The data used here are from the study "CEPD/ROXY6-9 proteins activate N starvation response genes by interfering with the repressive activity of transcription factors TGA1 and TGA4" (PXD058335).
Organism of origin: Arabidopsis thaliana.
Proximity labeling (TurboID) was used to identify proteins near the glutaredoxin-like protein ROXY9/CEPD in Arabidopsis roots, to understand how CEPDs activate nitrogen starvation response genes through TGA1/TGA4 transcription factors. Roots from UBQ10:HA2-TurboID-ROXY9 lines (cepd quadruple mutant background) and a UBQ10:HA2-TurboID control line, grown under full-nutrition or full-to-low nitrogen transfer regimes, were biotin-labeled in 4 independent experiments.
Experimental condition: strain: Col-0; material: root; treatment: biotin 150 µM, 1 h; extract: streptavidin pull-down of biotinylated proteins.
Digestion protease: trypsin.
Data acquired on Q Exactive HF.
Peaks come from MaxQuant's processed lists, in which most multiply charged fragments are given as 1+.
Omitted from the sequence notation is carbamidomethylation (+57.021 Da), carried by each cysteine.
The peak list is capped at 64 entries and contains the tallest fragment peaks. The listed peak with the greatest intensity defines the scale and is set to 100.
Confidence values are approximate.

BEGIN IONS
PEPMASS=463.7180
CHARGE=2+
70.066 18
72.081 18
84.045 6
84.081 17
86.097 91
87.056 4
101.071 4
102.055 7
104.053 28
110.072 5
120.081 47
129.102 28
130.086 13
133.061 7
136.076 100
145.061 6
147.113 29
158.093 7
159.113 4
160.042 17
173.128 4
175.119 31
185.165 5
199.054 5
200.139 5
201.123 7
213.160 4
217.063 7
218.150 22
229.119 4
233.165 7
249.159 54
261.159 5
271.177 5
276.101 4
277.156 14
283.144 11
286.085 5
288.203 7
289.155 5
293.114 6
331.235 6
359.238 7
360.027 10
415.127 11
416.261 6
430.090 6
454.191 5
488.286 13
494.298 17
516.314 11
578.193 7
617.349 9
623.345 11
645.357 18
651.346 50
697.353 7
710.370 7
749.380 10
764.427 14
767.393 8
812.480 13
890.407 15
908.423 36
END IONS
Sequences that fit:
* (fo)-MGSEYLAK (0.90)
Modified residues: formylation on the N-terminus | Elemental formula: C40H63N9O14S | Intensity explained: 57% | Measured neutral mass: 925.421 Da
Fragment annotation: E-H2O immonium (84.045), K-NH3 immonium (84.081), L/I immonium (86.097), E immonium (102.055), M immonium (104.053), y1-H2O (129.102), y1-NH3 (130.086), Y immonium (136.076), internal GS (145.061), y1 (147.113), b1 (160.042), b2-H2O (199.054), y2-H2O (200.139), y2-NH3 (201.123), b2 (217.063), y2 (218.150), internal YL-CO (249.159), a3 (276.101), internal YL (277.156), b3-H2O (286.085), internal EY (293.114), y3 (331.235), b4-H2O (415.127), y4 (494.298), b5-H2O (578.193), y5 (623.345), y6 (710.370), y7-H2O (749.380), y7 (767.393)